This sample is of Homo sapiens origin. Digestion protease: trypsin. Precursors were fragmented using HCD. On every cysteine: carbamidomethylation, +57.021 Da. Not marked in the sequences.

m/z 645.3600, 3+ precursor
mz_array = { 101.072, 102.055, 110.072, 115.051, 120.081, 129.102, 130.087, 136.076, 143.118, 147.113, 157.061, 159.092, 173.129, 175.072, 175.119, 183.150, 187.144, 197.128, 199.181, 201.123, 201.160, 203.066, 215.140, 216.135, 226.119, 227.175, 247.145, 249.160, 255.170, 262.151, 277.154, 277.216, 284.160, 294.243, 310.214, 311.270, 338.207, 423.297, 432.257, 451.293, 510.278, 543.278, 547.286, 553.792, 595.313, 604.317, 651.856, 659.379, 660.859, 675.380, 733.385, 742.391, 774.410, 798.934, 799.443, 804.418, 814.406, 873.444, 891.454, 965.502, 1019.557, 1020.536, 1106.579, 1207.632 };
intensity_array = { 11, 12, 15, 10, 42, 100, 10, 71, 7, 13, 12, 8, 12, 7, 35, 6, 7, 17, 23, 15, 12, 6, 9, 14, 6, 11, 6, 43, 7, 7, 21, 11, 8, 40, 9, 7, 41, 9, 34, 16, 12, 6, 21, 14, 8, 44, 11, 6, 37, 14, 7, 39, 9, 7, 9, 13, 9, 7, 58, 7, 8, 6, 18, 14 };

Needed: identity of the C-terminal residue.
Arginine [R].

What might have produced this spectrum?
(pyro)-QLLLYLTSKSEKDAVSR
Posterior probability: 0.99
Could also be: -

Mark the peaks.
{"136.076": "Y immonium", "891.454": "y_8", "604.317": "y_11²⁺", "249.160": "internal LY-CO", "338.207": "b_3", "742.391": "y_13²⁺", "660.859": "y_12²⁺", "175.119": "y_1", "432.257": "y_4", "199.181": "internal LL-CO", "547.286": "y_5", "277.154": "internal LY", "1106.579": "y_10", "197.128": "a_2", "451.293": "b_4", "216.135": "internal SK", "553.792": "y_10²⁺", "1207.632": "y_11", "675.380": "y_6", "804.418": "y_7", "510.278": "y_9²⁺", "102.055": "E immonium", "101.072": "Q immonium", "227.175": "internal LL", "651.856": "y_12-H2O²⁺", "310.214": "a_3", "423.297": "a_4", "799.443": "y_14²⁺+i", "215.140": "internal LT", "1019.557": "y_9", "595.313": "y_11-H2O²⁺", "798.934": "y_14²⁺", "733.385": "y_13-H2O²⁺", "187.144": "internal LT-CO", "873.444": "y_8-H2O", "262.151": "y_2"}

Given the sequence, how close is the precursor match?
The expected m/z is 645.3580, making the error +3.2 ppm.

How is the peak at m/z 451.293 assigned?
For m/z 451.293, the assignment is b_4: the first 4 residues (QLLL), charge 1+.